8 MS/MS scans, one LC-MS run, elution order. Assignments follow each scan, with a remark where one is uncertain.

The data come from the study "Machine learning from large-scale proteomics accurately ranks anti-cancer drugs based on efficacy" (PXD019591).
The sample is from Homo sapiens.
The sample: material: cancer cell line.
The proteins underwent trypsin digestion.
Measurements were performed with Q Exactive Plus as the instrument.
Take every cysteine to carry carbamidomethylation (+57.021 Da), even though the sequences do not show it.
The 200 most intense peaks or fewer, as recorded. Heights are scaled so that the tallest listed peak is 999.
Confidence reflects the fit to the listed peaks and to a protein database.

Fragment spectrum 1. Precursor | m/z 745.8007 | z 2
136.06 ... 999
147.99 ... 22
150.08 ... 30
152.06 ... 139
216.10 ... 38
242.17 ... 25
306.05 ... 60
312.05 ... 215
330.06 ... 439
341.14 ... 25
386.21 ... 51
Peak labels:
- 386.21: y3
- 216.10: b2
Candidate peptides:
* TNSM(+15.99)SSSGLGS(+79.97)PNR, probability 30%
* TNSM(+15.99)S(+79.97)SSGLGSPNR, probability 10%
* TNSM(+15.99)SS(+79.97)SGLGSPNR, probability 5%
* TNSM(+15.99)SSS(+79.97)GLGSPNR, probability 5%
The peaks do not settle the modification site.

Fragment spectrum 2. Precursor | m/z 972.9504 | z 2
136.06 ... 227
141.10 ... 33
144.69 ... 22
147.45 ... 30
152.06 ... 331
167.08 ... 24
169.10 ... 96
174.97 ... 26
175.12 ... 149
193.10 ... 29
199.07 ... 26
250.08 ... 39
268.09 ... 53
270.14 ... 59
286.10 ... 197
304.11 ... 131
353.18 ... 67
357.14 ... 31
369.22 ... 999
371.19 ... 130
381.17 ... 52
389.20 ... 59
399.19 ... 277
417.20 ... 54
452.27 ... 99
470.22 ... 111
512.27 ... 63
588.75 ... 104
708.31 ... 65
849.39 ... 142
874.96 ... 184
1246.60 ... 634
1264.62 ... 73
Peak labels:
- 175.12: y1
- 369.22: y3
- 588.75: y10^2
- 708.31: y13^2
- 304.11: b3
- 417.20: b4
- 452.27: y4-98
- 1246.60: y12-98
- 199.07: b2-18
- 286.10: b3-18
- 399.19: b4-18
- 512.27: b5-18
- 389.20: a4
- 141.10: internal-AP-28
- 169.10: internal-AP
Candidate peptides:
* ESSIIAPAPAEDVDT(+79.97)PPR, probability 90%
Mods: phosphorylation on T15 | Mass error: -0.8 ppm | Taxon: Homo sapiens

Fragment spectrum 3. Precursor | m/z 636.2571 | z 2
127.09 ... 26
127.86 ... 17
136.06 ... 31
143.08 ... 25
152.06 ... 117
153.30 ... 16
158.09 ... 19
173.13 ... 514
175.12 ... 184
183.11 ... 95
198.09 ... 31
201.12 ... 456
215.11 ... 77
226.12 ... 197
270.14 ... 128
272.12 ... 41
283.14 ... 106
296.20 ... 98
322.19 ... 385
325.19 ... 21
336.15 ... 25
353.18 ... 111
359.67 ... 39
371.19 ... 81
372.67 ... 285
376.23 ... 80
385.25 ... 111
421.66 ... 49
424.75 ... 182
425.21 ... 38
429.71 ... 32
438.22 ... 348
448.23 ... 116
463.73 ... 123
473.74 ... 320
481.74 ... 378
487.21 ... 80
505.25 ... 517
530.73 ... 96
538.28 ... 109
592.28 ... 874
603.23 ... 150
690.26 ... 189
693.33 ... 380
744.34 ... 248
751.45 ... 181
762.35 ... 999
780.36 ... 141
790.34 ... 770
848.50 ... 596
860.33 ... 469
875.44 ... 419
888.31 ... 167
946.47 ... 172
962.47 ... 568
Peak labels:
- 175.12: y1
- 322.19: y2
- 603.23: y5
- 690.26: y6
- 201.12: b2
- 158.09: y1-17
- 448.23: y4-98
- 505.25: y5-98
- 592.28: y6-98
- 693.33: y7-98
- 860.33: y8-98
- 487.21: y9-98^2
- 530.73: y10-98^2
- 183.11: b2-18
- 296.20: b3-18
- 173.13: a2
Candidate peptides:
* ISIS(+79.97)TSGGS(+79.97)FR, probability 95%
Mods: phosphorylation on S4 and phosphorylation on S9 | Mass error: +0.0 ppm | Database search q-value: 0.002 | Taxon: Homo sapiens

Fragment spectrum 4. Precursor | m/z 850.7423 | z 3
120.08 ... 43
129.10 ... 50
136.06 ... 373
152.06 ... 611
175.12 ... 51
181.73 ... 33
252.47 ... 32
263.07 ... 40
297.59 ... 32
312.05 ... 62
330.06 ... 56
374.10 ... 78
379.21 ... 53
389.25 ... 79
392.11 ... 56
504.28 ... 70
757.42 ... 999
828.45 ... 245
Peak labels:
- 175.12: y1
- 389.25: y3
- 504.28: y4
- 757.42: y7
- 379.21: y7^2
- 828.45: y8
- 263.07: internal-M(+15.99)D
- 374.10: internal-EM(+15.99)D-18
- 392.11: internal-EM(+15.99)D
- 120.08: Imm-F
Candidate peptides:
* EFSSQLAGQVNVEM(+15.99)DAAPGVDLTR, probability 60%

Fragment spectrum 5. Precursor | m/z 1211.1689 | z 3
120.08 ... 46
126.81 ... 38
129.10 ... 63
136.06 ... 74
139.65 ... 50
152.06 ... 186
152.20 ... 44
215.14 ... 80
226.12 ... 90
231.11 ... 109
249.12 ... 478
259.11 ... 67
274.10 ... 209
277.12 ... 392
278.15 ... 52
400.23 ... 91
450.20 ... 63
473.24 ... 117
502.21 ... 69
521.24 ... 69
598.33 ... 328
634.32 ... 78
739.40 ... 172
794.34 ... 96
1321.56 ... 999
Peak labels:
- 278.15: y2
- 450.20: y4
- 521.24: y5
- 634.32: y6
- 277.12: b2
- 129.10: y1-18
- 259.11: b2-18
- 473.24: b4-18
- 249.12: a2
- 274.10: internal-TGD
- 120.08: Imm-F
Candidate peptides:
* EFITGDVEPTDAESEWHS(+79.97)ENEEEEKLAGDMK, probability 25%
* EFITGDVEPTDAES(+79.97)EWHSENEEEEKLAGDMK, probability 20%
* EFITGDVEPT(+79.97)DAESEWHSENEEEEKLAGDMK, probability 10%
* EFIT(+79.97)GDVEPTDAESEWHSENEEEEKLAGDMK, probability 5%
The peaks do not settle the modification site.

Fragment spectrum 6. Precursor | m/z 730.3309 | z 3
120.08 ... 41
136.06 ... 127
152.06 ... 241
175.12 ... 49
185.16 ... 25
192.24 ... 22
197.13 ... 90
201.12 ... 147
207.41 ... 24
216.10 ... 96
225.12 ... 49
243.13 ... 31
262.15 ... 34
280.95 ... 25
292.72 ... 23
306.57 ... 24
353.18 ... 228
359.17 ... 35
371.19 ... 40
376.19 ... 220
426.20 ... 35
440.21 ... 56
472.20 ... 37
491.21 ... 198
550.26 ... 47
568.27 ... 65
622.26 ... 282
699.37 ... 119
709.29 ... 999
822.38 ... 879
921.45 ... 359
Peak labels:
- 175.12: y1
- 262.15: y2
- 376.19: y3
- 491.21: y4
- 622.26: y5
- 709.29: y6
- 822.38: y7
- 921.45: y8
- 243.13: b2
- 371.19: b3
- 699.37: b6
- 359.17: y3-17
- 225.12: b2-18
- 353.18: b3-18
- 440.21: b4-18
- 568.27: b5-18
- 201.12: internal-LS
- 216.10: internal-QS
Candidate peptides:
* ELQSQIS(+79.97)DTSVVLSMDNSR, probability 40%
* ELQSQISDT(+79.97)SVVLSMDNSR, probability 35%
* ELQSQISDTS(+79.97)VVLSMDNSR, probability 20%
The peaks do not settle the modification site.

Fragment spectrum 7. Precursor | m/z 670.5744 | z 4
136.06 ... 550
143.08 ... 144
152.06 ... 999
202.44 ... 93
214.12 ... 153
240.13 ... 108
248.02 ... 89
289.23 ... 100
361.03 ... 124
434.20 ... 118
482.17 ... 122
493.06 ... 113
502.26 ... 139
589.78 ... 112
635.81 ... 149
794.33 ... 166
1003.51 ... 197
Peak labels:
- 1003.51: y9
- 502.26: y9^2
- 143.08: b2
- 214.12: b3
Candidate peptides:
* AAAAAAAATMALAAPSS(+79.97)PTPESPTMLTK, probability 30%
* AAAAAAAATMALAAPSSPT(+79.97)PESPTMLTK, probability 10%
* AAAAAAAATMALAAPS(+79.97)SPTPESPTMLTK, probability 10%
* AAAAAAAAT(+79.97)MALAAPSSPTPESPTMLTK, probability 5%
The peaks do not settle the modification site.

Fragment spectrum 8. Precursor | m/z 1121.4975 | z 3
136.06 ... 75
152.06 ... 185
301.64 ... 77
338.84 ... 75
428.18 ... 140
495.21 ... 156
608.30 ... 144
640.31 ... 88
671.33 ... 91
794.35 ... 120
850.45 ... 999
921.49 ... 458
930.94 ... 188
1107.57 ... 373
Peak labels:
- 640.31: y5
- 850.45: y7
- 921.49: y8
- 1107.57: y9
- 930.94: y15^2
- 428.18: internal-PSDQ
Candidate peptides:
* LRS(+79.97)YEDMIGEEVPSDQYYWAPLAQHER, probability 50%
* LRSY(+79.97)EDMIGEEVPSDQYYWAPLAQHER, probability 10%
The peaks do not settle the modification site.